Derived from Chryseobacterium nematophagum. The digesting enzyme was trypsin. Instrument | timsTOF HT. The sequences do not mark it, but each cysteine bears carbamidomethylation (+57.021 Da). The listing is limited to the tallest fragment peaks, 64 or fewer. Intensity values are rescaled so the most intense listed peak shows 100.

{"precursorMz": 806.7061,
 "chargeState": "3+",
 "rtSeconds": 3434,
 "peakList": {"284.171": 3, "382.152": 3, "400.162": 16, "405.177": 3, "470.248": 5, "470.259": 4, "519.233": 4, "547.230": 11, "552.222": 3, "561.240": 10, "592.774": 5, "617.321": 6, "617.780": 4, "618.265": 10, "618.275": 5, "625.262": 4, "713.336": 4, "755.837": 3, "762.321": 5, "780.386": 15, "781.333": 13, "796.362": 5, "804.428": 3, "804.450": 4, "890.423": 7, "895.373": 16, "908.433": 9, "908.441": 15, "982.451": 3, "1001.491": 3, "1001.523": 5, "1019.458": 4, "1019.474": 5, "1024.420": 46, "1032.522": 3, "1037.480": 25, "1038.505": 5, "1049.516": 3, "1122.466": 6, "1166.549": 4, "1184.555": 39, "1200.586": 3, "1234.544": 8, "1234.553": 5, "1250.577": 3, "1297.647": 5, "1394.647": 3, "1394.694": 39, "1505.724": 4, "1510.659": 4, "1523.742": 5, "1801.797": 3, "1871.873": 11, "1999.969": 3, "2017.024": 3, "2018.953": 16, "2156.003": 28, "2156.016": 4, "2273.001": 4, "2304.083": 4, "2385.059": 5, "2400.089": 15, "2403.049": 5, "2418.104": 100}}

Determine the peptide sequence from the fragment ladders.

The precursor has m/z 806.7061 and charge 3+, which gives a neutral mass of 2417.096 Da.

y series, reading in from the C-terminus, initial value water plus a proton (19.018):
y2 284.171: +265.153 = possibly H + K (order not shown)
y3 470.248: +186.077 = W
y4 617.321: +147.073 = F
y5 780.386: +163.065 = Y
y6 908.441: +128.055 = Q
y7 1037.480: +129.039 = E
y8 1184.555: +147.075 = F
y9 1297.647: +113.092 = L/I
y10 1394.694: +97.047 = P
y11 1523.742: +129.048 = E
y(n) 1871.873: +348.131 = a gap (residues unknown)
y(n) 2018.953: +147.080 = F
y(n) 2156.003: +137.050 = H
Between the last y ion and the whole peptide (MH+): 262.10 = possibly D + F, or M + M (order not shown)

Here is the b series, read from the N-terminus and starting from a proton (1.007):
b(n) 400.162: +399.155 = a gap (residues unknown)
b(n) 547.230: +147.068 = F
b(n) 618.265: +71.035 = A
b(n) 781.333: +163.068 = Y
b(n) 895.373: +114.040 = N
b(n) 1024.420: +129.047 = E
b(n) 1234.553: +210.133 = possibly L/I + P (order not shown)
b(n) 1510.659: +276.106 = possibly E + F (order not shown)
b(n) 1801.797: +291.138 = possibly Q + Y (order not shown)

Result: <gap 262.10>HFAYNEPLFEQYFW<gap 265.153>, incomplete where a mass is shown. I and L are not distinguished.

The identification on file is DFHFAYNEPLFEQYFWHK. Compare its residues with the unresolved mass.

262.10 Da is DF, whose residues add up to 262.095.
265.153 Da is HK, whose residues add up to 265.154.
The whole peptide comes to 2417.091 Da, against 2417.096 measured.

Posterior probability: 99%
Fragment ions: y2 at 284.171; y3 at 470.248; y4 at 617.321; y5 at 780.386; y6 at 908.441; y7 at 1037.480; y8 at 1184.555; y8++ at 592.774; y9 at 1297.647; y10 at 1394.694; y11 at 1523.742; y14 at 1871.873; y15 at 2018.953; y16 at 2156.003; b3 at 400.162; b4 at 547.230; b5 at 618.265; b6 at 781.333; b7 at 895.373; b8 at 1024.420; b9++ at 561.240; b10 at 1234.553; b10++ at 617.780; b12 at 1510.659; b12++ at 755.837; b14 at 1801.797; y7-H2O at 1019.474; y8-H2O at 1166.549; y11-H2O at 1505.724; b3-H2O at 382.152; a4 at 519.233; precursor at 2418.104; int FEQ at 405.177